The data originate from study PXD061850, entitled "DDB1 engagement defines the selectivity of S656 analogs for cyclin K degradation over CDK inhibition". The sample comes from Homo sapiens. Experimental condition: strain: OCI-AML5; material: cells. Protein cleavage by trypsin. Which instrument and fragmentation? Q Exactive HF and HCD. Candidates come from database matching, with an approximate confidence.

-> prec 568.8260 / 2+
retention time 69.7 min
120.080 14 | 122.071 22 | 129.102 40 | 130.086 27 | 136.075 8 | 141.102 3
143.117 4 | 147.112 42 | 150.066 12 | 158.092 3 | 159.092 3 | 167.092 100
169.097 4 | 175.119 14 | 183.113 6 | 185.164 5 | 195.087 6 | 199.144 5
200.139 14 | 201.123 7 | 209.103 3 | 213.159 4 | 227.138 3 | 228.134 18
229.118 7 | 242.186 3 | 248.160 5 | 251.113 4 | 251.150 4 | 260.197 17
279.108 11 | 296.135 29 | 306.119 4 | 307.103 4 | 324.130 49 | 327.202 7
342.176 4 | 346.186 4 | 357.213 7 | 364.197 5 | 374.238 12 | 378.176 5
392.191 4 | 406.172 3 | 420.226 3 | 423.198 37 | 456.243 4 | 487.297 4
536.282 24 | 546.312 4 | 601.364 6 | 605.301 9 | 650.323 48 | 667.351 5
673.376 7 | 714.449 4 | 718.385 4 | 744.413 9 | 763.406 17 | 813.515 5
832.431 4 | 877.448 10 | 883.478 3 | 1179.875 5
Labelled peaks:
129.102 y1-18
130.086 y1-17
147.112 y1
167.092 a1
185.164 int. VI-28
195.087 b1
200.139 int. IN-28
201.123 int. EV-28
213.159 int. VI
228.134 int. IN
229.118 int. EV
242.186 y2-18
260.197 y2
296.135 a2
306.119 b2-18
324.130 b2
327.202 int. VIN
342.176 int. NIN
357.213 y3-17
374.238 y3
423.198 b3
456.243 int. EVIN
536.282 b4
601.364 y5
650.323 b5
714.449 y6
763.406 b6
813.515 y7
877.448 b7
Candidate: [Carbamidomethyl]-HEVININLK
Est. probability: 0.85
Not ruled out: H[Carbamidomethyl]EVININLK - 0.05
Localization is not certain.
Modifications: carbamidomethylation on the N-terminus
Chemical formula: C50H85N15O15
Precursor error: +2.2 ppm
Bonds covered: 8 of 8
From protein: Glutathione S-transferase omega-1 (GSTO1, P78417)
Protein positions: 49-57
Taxon: Homo sapiens
Precursor neutral mass: 1135.637 Da
Order not shown by the fragments: none